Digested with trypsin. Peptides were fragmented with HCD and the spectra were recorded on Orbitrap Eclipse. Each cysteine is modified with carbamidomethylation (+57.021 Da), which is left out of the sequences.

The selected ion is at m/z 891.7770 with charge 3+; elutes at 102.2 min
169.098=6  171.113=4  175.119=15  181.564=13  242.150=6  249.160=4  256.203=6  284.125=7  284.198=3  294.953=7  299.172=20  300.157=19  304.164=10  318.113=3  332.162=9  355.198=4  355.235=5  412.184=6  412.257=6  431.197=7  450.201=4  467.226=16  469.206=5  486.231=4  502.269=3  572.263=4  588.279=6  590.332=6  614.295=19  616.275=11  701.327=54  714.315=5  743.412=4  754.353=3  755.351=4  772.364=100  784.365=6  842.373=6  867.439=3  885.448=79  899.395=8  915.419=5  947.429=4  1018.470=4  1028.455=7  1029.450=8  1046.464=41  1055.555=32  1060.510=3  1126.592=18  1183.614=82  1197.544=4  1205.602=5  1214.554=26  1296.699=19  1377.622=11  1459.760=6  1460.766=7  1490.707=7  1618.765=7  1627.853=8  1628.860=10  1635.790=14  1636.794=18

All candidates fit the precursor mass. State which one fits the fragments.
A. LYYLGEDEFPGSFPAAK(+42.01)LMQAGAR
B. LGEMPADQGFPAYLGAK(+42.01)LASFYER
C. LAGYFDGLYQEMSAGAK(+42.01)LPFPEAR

Candidate B: LGEMPADQGFPAYLGAK(+42.01)LASFYER. How many b and y ions does each candidate match? 2 for A, 24 for B and 2 for C.

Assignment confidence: 99%
Fragment annotation: 175.119 [y1], 304.164 [y2], 467.226 [y3], 614.295 [y4], 701.327 [y5], 772.364 [y6], 885.448 [y7], 1055.555 [y8], 1126.592 [y9], 1183.614 [y10], 1296.699 [y11], 1459.760 [y12], 1627.853 [y14], 171.113 [b2], 300.157 [b3], 431.197 [b4], 714.315 [b7], 842.373 [b8], 899.395 [b9], 1046.464 [b10], 1214.554 [b12], 1377.622 [b13], 1490.707 [b14], 1618.765 [b16], 450.201 [y3-17], 754.353 [y6-18], 867.439 [y7-18], 1028.455 [b10-18], 1018.470 [a10], 169.098 [int PA], 242.150 [int AK(+42.01)], 256.203 [int K(+42.01)L-28], 284.125 [int PAD], 284.198 [int K(+42.01)L], 299.172 [int GAK(+42.01)], 318.113 [int GEM], 332.162 [int PAY], 355.235 [int AK(+42.01)L], 412.184 [int PADQ], 412.257 [int LGAK(+42.01)], 469.206 [int ASFY], 502.269 [int PAYLG], 616.275 [int PADQGF], 1029.450 [b10-18 iso1], 1460.766 [y12 iso1], 1628.860 [y14 iso1]